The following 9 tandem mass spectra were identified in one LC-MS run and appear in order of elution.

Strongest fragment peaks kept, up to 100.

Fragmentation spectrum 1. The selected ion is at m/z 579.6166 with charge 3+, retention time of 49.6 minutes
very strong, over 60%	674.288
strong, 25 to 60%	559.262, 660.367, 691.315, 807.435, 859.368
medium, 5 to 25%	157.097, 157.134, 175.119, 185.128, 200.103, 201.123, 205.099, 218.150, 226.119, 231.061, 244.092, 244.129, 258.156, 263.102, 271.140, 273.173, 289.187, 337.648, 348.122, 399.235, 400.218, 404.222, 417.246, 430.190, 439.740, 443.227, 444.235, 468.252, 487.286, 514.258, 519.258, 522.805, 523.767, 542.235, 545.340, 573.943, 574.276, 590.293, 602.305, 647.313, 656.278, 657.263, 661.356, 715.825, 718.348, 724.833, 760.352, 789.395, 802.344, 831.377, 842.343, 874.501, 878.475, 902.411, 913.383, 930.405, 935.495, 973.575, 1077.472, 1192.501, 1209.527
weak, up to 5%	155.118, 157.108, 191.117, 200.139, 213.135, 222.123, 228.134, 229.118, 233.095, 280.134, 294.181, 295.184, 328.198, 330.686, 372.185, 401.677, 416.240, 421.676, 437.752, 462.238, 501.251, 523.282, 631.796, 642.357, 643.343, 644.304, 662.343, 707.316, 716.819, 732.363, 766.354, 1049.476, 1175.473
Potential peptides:
- RTWDDQGAFDKQAAK, probability 0.99
PTMs: none; Calculated mass: 1735.8278 Da; Bonds covered: 12 of 14
Peak identities: [(200.10, "QA internal"), (200.14, "y2-H2O"), (201.12, "y2-NH3"), (218.15, "y2"), (231.06, "DD internal"), (244.09, "DQ internal"), (244.13, "DK internal"), (258.16, "b2"), (263.10, "FD internal"), (271.14, "QAA internal"), (273.17, "y5++"), (280.13, "b4++"), (289.19, "y3"), (328.20, "KQA internal"), (330.69, "y6++"), (337.65, "b5++"), (372.19, "DKQ internal"), (399.24, "y4-H2O"), (400.22, "y4-NH3"), (401.68, "b6++"), (404.22, "y7++"), (416.24, "a3"), (417.25, "y4"), (421.68, "b7-NH3++"), (430.19, "b7++"), (439.74, "y8++"), (443.23, "DKQA internal"), (444.24, "b3"), (462.24, "AFDK internal"), (468.25, "y9++"), (519.26, "FDKQ internal"), (523.77, "y10-NH3++"), (542.24, "b4-NH3"), (545.34, "y5"), (559.26, "b4"), (573.94, "p-NH3+++"), (574.28, "p-NH3+++ isotope"), (642.36, "y6-H2O"), (643.34, "y6-NH3"), (647.31, "y12++"), (656.28, "b5-H2O"), (657.26, "b5-NH3"), (660.37, "y6"), (674.29, "b5"), (715.83, "b12-H2O++"), (724.83, "b12++"), (760.35, "b13++"), (802.34, "b6"), (807.44, "y7"), (831.38, "a7"), (842.34, "b7-NH3"), (859.37, "b7"), (878.48, "y8"), (902.41, "a8"), (913.38, "b8-NH3"), (930.41, "b8"), (935.50, "y9"), (1049.48, "a9"), (1077.47, "b9"), (1175.47, "b10-NH3"), (1192.50, "b10")]

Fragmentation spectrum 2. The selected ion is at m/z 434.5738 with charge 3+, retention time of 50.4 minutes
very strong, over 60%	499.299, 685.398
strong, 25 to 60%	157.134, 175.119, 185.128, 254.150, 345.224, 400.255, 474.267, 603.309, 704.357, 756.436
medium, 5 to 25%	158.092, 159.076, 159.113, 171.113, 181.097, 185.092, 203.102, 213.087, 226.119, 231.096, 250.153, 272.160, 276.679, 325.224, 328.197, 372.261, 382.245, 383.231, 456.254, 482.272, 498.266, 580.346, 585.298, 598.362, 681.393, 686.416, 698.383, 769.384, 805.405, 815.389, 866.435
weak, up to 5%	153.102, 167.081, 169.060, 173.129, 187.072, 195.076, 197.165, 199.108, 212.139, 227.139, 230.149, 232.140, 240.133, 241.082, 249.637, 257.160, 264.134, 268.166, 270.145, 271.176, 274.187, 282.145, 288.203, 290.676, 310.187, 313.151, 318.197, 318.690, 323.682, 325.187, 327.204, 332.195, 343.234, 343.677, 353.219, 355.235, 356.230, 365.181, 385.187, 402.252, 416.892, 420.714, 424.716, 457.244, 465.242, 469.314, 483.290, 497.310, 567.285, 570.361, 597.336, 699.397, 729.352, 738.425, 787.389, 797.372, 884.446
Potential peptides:
- KTGLPTTEEGLR, probability 0.99
PTMs: none; Calculated mass: 1300.6987 Da; Bonds covered: 9 of 11
Peak identities: [(158.09, "y1-NH3"), (175.12, "y1"), (212.14, "b2-H2O"), (230.15, "b2"), (254.15, "TGL-H2O internal"), (268.17, "GLP internal"), (270.15, "b3-NH3"), (271.18, "y2-NH3"), (272.16, "TGL internal"), (288.20, "y2"), (290.68, "b6-H2O++"), (328.20, "y3-NH3"), (343.68, "y6-H2O++"), (345.22, "y3"), (372.26, "a4"), (382.25, "b4-H2O"), (383.23, "b4-NH3"), (400.26, "b4"), (456.25, "y4-H2O"), (457.24, "y4-NH3"), (469.31, "a5"), (474.27, "y4"), (497.31, "b5"), (580.35, "b6-H2O"), (585.30, "y5-H2O"), (603.31, "y5"), (681.39, "b7-H2O"), (699.40, "b7"), (704.36, "y6"), (787.39, "y7-H2O"), (805.41, "y7"), (884.45, "y8-H2O")]

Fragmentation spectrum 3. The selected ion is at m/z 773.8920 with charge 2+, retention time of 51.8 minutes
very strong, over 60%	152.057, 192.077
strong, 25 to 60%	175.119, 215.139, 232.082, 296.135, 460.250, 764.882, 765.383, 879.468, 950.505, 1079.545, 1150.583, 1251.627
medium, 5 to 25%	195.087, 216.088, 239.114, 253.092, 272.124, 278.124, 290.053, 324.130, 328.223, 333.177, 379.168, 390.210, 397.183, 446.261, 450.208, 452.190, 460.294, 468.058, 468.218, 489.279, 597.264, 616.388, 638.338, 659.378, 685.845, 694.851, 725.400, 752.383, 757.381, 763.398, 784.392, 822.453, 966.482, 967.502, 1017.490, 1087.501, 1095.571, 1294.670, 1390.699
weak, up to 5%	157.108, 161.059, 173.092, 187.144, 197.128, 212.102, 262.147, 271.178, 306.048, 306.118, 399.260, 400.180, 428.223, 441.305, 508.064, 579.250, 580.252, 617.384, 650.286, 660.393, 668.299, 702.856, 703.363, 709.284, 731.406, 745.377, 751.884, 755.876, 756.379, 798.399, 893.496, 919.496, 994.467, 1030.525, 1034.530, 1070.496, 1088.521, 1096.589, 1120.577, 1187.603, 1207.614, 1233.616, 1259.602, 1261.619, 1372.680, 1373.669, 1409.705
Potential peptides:
- RAAEAGIDTSDTALR, probability 0.90
PTMs: none; Calculated mass: 1545.7747 Da; Bonds covered: 6 of 14
Peak identities: [(157.11, "y1-H2O"), (175.12, "y1"), (271.18, "y2-NH3"), (428.22, "b4"), (460.29, "y4"), (745.38, "y7-H2O"), (763.40, "y7"), (764.88, "p-H2O++"), (765.38, "p-NH3++"), (784.39, "b8"), (1030.53, "y10-H2O"), (1070.50, "b11-NH3"), (1087.50, "b11"), (1259.60, "b13"), (1372.68, "b14"), (1373.67, "y14-NH3"), (1390.70, "y14")]

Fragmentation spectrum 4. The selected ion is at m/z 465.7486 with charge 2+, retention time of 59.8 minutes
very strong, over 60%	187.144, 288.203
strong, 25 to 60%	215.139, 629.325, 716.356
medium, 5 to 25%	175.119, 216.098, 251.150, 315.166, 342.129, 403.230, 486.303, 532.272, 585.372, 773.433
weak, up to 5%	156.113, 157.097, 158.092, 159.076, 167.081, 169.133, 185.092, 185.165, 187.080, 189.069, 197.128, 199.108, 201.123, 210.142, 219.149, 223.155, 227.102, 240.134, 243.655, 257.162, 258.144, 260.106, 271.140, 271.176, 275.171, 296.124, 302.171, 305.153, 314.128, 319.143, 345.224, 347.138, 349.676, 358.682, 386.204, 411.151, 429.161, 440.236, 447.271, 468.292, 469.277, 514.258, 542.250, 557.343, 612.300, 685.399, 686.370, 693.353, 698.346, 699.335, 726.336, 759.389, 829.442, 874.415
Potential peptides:
- TLSPEDLR, probability 0.99
PTMs: none; Calculated mass: 929.4818 Da; Bonds covered: 7 of 7
Peak identities: [(157.10, "SP-CO internal"), (158.09, "y1-NH3"), (167.08, "SP-H2O internal"), (175.12, "y1"), (185.09, "SP internal"), (187.14, "a2"), (197.13, "b2-H2O"), (199.11, "PE-CO internal"), (201.12, "LS internal"), (215.14, "b2"), (227.10, "PE internal"), (271.18, "y2-NH3"), (288.20, "y2"), (302.17, "b3"), (315.17, "y5++"), (342.13, "PED internal"), (349.68, "y6-H2O++"), (358.68, "y6++"), (386.20, "y3-NH3"), (403.23, "y3"), (429.16, "SPED internal"), (514.26, "y4-H2O"), (532.27, "y4"), (612.30, "y5-NH3"), (629.33, "y5"), (698.35, "y6-H2O"), (699.34, "y6-NH3"), (716.36, "y6"), (829.44, "y7")]
Likely interfering peptide: SAGMVPTIR, 2+, precursor 466.25. Ions: b2 159.08, b3 216.10, b4 347.14, y4 486.30, y5 585.37, y7 773.43

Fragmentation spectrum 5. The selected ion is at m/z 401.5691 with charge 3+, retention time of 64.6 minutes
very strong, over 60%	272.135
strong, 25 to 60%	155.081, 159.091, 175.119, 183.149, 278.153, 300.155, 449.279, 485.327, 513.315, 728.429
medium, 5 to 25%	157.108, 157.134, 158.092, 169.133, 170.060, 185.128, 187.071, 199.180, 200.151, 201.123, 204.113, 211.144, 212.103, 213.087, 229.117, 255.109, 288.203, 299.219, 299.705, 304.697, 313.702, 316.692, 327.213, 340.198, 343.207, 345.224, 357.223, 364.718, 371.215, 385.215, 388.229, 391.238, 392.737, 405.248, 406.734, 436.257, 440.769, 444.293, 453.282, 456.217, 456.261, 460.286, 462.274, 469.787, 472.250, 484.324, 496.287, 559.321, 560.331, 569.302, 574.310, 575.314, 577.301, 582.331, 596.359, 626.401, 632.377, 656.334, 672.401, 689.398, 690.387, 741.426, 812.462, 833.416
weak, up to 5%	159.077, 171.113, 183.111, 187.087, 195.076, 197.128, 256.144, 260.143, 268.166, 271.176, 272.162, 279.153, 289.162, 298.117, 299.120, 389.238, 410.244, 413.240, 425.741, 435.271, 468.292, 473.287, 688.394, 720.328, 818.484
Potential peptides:
- RDIKLDALMK, probability 0.99
PTMs: none; Calculated mass: 1201.6853 Da; Bonds covered: 7 of 9
Peak identities: [(255.11, "b2-NH3"), (260.14, "y2-H2O"), (272.14, "b2"), (278.15, "y2"), (300.16, "LDA internal"), (304.70, "b5-H2O++"), (313.70, "b5++"), (357.22, "a3"), (371.22, "b6++"), (385.22, "b3"), (391.24, "y3"), (406.73, "b7++"), (413.24, "LDAL internal"), (462.27, "y4"), (496.29, "b4-NH3"), (513.32, "b4"), (577.30, "y5"), (626.40, "b5"), (690.39, "y6"), (741.43, "b6"), (812.46, "b7"), (818.48, "y7")]

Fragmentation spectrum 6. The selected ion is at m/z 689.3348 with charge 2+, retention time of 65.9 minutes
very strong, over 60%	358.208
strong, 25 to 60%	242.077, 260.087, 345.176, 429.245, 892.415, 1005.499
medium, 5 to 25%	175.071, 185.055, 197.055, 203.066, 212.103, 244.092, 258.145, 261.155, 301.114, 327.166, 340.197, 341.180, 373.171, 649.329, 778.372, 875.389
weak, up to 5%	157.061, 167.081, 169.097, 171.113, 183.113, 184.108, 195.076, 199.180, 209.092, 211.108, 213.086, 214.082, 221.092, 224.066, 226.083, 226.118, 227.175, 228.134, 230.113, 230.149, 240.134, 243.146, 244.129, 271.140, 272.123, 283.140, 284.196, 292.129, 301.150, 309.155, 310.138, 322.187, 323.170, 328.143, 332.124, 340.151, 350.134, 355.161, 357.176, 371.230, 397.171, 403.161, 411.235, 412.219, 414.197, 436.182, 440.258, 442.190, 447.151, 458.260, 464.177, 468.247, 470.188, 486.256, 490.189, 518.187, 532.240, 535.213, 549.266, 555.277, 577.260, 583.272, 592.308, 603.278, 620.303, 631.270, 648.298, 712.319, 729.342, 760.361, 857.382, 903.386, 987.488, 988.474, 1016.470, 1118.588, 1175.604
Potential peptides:
- DSGILNEGYAPNK, probability 0.99
PTMs: none; Calculated mass: 1376.6572 Da; Bonds covered: 10 of 12
Peak identities: [(169.10, "AP internal"), (171.11, "GI internal"), (175.07, "a2"), (184.11, "PN-CO internal"), (185.06, "b2-H2O"), (199.18, "IL-CO internal"), (203.07, "b2"), (212.10, "PN internal"), (221.09, "GY internal"), (226.08, "NE-H2O internal"), (227.18, "IL internal"), (228.13, "LN internal"), (240.13, "SGI-H2O internal"), (242.08, "b3-H2O"), (243.15, "y2-H2O"), (244.09, "NE internal"), (244.13, "y2-NH3"), (258.15, "SGI internal"), (260.09, "b3"), (261.16, "y2"), (283.14, "APN internal"), (284.20, "GIL internal"), (292.13, "GYA internal"), (301.11, "NEG internal"), (332.12, "EGY-H2O internal"), (340.20, "y3-H2O"), (341.18, "y3-NH3"), (345.18, "a4"), (350.13, "EGY internal"), (355.16, "b4-H2O"), (357.18, "LNE internal"), (358.21, "y3"), (371.23, "SGIL internal"), (373.17, "b4"), (411.24, "y4-H2O"), (412.22, "y4-NH3"), (414.20, "LNEG internal"), (429.25, "y4"), (458.26, "a5"), (464.18, "NEGY internal"), (468.25, "b5-H2O"), (486.26, "b5"), (583.27, "b6-NH3"), (592.31, "y5"), (649.33, "y6"), (712.32, "b7-NH3"), (729.34, "b7"), (760.36, "y7-H2O"), (778.37, "y7"), (875.39, "y8-NH3"), (892.42, "y8"), (987.49, "y9-H2O"), (988.47, "y9-NH3"), (1005.50, "y9"), (1118.59, "y10"), (1175.60, "y11")]

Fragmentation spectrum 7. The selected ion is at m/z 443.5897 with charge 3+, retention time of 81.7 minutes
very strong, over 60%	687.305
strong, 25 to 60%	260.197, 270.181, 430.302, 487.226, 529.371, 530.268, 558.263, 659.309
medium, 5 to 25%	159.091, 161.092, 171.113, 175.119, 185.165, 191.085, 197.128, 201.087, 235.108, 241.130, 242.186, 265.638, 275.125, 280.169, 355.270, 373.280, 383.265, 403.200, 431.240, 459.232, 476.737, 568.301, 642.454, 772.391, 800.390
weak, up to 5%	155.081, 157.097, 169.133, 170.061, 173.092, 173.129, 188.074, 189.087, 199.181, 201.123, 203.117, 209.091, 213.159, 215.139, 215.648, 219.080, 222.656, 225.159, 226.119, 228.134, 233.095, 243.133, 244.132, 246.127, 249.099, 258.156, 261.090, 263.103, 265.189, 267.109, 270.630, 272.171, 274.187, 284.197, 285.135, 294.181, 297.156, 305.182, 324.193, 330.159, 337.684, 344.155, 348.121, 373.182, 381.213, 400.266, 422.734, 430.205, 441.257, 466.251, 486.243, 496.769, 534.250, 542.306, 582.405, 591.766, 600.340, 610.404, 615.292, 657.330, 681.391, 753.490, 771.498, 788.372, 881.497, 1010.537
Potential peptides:
- TRDGGAEIVGLLK, probability 0.99
PTMs: none; Calculated mass: 1327.7460 Da; Bonds covered: 10 of 12
Peak identities: [(157.10, "VG internal"), (171.11, "GL internal"), (173.09, "AE-CO internal"), (185.17, "IV-CO internal"), (201.09, "AE internal"), (213.16, "IV internal"), (215.14, "EI-CO internal"), (235.11, "b5-H2O++"), (241.13, "b2-NH3"), (242.19, "y2-H2O"), (243.13, "EI internal"), (258.16, "b2"), (260.20, "y2"), (265.19, "y5++"), (270.18, "IVG internal"), (270.63, "b6-H2O++"), (284.20, "GLL internal"), (344.16, "b7++"), (355.27, "y3-H2O"), (373.18, "b3"), (373.28, "y3"), (383.27, "IVGL internal"), (430.21, "b4"), (430.30, "y4"), (459.23, "a5"), (487.23, "b5"), (529.37, "y5"), (530.27, "a6"), (558.26, "b6"), (642.45, "y6"), (659.31, "a7"), (687.31, "b7"), (753.49, "y7-H2O"), (771.50, "y7"), (772.39, "a8"), (800.39, "b8")]

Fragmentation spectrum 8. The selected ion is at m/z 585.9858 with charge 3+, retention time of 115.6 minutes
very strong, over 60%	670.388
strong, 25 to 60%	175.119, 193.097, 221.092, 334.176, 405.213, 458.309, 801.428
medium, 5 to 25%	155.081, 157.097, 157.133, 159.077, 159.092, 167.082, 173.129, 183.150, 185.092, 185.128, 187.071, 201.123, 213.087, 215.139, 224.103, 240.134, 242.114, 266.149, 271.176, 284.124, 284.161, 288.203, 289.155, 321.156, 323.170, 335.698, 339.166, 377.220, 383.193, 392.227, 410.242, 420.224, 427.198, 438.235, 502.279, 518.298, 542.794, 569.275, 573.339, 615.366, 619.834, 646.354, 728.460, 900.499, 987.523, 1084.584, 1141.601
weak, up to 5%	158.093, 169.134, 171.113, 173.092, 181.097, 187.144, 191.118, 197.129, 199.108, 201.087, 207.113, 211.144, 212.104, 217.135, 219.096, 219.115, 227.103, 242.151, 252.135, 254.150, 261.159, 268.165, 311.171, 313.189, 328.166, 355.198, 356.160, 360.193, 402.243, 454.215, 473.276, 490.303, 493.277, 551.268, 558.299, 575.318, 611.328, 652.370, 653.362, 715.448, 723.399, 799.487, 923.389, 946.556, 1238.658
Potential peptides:
- GYLAIPGPSVMPDAVLR, probability 0.99
PTMs: none; Calculated mass: 1754.9389 Da; Bonds covered: 14 of 16
Peak identities: [(155.08, "PG internal"), (157.10, "PS-CO internal"), (157.13, "LA-CO internal"), (158.09, "y1-NH3"), (159.08, "DA-CO internal"), (167.08, "PS-H2O internal"), (171.11, "AV internal"), (175.12, "y1"), (183.15, "IP-CO internal"), (185.09, "PS internal"), (185.13, "LA internal"), (187.07, "DA internal"), (193.10, "a2"), (211.14, "IP internal"), (213.09, "PD internal"), (221.09, "b2"), (224.10, "GPS-H2O internal"), (242.11, "GPS internal"), (252.14, "PGP internal"), (266.15, "PSV-H2O internal"), (268.17, "IPG internal"), (271.18, "y2-NH3"), (284.12, "PDA internal"), (284.16, "PSV internal"), (288.20, "y2"), (328.17, "VMP internal"), (334.18, "b3"), (335.70, "y6++"), (339.17, "PGPS internal"), (377.22, "a4"), (383.19, "PDAV internal"), (405.21, "b4"), (438.24, "PGPSV internal"), (458.31, "y4"), (490.30, "a5"), (518.30, "b5"), (542.79, "y10++"), (569.28, "PGPSVM internal"), (573.34, "y5"), (619.83, "y12++"), (653.36, "y6-NH3"), (670.39, "y6"), (801.43, "y7"), (900.50, "y8"), (987.52, "y9"), (1084.58, "y10"), (1141.60, "y11"), (1238.66, "y12")]

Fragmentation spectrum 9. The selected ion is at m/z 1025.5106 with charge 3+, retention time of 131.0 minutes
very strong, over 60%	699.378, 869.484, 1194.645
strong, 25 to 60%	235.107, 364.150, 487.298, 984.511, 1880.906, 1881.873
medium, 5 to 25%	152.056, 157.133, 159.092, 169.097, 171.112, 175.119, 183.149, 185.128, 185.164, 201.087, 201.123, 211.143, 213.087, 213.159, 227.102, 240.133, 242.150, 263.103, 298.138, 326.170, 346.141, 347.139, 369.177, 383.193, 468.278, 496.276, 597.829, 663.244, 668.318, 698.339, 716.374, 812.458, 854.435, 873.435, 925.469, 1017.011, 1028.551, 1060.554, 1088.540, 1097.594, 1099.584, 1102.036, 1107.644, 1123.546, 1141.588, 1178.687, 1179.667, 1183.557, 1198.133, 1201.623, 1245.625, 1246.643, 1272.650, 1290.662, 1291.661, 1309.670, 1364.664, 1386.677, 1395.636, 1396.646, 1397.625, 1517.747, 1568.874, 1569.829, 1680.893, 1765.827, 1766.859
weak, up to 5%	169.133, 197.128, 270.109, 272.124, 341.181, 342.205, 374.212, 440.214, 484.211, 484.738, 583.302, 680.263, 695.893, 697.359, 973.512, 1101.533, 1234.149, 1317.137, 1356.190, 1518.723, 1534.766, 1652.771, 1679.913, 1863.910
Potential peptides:
- DFTMNALYARPDGTVLDPLDGLPDLQAR, probability 0.99
PTMs: none; Calculated mass: 3073.5179 Da; Bonds covered: 18 of 27
Peak identities: [(157.13, "AL-CO internal"), (171.11, "GL internal"), (175.12, "y1"), (183.15, "PL-CO internal"), (185.13, "AL internal"), (185.16, "VL-CO internal"), (201.12, "TV internal"), (211.14, "PL internal"), (213.09, "PD internal"), (213.16, "VL internal"), (235.11, "a2"), (242.15, "LQ internal"), (263.10, "b2"), (270.11, "PDG internal"), (326.17, "LDP internal"), (346.14, "b3-H2O"), (347.14, "TMN internal"), (364.15, "b3"), (374.21, "y3"), (383.19, "PLDG internal"), (487.30, "y4"), (496.28, "PLDGL internal"), (597.83, "y11++"), (663.24, "b6-NH3"), (680.26, "b6"), (699.38, "y6"), (812.46, "y7"), (869.48, "y8"), (984.51, "y9"), (1097.59, "y10"), (1141.59, "y21++"), (1183.56, "b10"), (1194.65, "y11"), (1198.13, "y22++"), (1290.66, "y24++"), (1291.66, "y12-H2O"), (1309.67, "y12"), (1356.19, "y25++"), (1395.64, "b12"), (1396.65, "b12 isotope"), (1652.77, "b15"), (1679.91, "y16")]

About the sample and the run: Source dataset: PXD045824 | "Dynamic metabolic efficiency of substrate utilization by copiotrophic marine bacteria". Species in the dataset: Alteromonas macleodii and Ruegeria pomeroyi DSS-3. Two copiotrophic marine bacteria, Ruegeria pomeroyi DSS-3 and Alteromonas macleodii MIT1002, were grown in batch culture on glucose, acetate, or both at equal carbon equivalents. Growth, uptake, respiration and gene and protein expression were followed through the growth cycle to understand determinants of bacterial growth and carbon use efficiency. Proteomes of biological triplicates were measured by label-free LC-MS/MS. Sample details: strain: DSS-3; material: cells; medium: glucose + acetate. The digestion used trypsin. Acquisition instrument: Orbitrap Fusion.